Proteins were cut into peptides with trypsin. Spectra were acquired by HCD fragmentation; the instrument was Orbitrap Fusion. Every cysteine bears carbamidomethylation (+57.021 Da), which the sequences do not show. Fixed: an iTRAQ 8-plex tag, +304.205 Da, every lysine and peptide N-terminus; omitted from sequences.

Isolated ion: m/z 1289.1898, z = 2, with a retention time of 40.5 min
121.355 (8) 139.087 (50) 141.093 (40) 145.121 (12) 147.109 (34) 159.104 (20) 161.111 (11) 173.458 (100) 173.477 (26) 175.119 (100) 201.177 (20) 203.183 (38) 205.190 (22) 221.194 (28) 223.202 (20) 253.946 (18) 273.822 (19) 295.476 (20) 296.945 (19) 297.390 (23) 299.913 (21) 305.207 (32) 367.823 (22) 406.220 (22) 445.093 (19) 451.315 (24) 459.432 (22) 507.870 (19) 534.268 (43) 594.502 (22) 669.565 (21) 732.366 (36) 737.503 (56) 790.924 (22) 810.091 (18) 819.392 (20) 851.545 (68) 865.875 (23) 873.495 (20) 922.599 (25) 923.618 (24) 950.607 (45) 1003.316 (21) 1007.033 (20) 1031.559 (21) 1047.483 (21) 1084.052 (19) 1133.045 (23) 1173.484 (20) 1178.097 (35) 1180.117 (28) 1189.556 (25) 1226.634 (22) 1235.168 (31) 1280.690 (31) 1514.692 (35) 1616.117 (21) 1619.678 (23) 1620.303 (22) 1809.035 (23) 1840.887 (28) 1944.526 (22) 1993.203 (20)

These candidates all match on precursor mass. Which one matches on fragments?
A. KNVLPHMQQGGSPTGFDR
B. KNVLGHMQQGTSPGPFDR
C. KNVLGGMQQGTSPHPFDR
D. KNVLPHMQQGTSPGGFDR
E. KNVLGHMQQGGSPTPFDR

(E)
b and y ion matches: 6 for A, 8 for B, 7 for C, 6 for D and 10 for E.

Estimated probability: 99%
What each peak is:
- 175.119: y1
- 534.268: y4
- 732.366: y6
- 737.503: b1
- 819.392: y7
- 851.545: b2
- 950.607: b3
- 1189.556: y11
- 1280.690: precursor-NH3^2
- 1514.692: y14
- 1840.887: y17